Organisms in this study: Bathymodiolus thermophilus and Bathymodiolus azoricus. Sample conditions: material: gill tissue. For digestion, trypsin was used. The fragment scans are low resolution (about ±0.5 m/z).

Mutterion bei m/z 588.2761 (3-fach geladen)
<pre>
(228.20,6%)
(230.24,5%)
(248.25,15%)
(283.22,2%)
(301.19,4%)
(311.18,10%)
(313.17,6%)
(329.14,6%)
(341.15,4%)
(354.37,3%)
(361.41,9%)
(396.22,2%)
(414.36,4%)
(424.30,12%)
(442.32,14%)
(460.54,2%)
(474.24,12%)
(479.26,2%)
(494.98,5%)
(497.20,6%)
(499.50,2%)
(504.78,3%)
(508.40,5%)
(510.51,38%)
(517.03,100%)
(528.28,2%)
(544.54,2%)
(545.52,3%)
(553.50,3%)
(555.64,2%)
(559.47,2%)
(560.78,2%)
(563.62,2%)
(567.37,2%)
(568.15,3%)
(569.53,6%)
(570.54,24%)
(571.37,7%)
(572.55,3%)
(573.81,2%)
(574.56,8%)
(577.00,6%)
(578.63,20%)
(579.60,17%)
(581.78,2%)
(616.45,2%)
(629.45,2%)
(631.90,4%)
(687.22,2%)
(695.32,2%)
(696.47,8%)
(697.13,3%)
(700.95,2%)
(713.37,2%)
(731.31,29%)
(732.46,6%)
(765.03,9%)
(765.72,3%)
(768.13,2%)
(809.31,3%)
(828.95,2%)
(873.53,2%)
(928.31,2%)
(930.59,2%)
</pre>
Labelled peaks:
y4+: 474.24
y8+++: 311.18
y9++: 517.03
y11++: 631.90
y12++: 696.47
y13++: 765.03
y13+++: 510.51
b6+: 731.31
b6+ 13C: 732.46
Leading candidate: SFHEDDTRPFGVNNK
Confidence: 0.99
Modified residues: none
Calculated monoisotopic mass: 1761.8071 Da
Error: -0.3 ppm
Matched intensity: 45%
Bonds covered: 6 of 14
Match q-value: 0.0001
Measured neutral mass: 1761.806 Da
Order taken from the database: S1-F2, R8-G11, V12-K15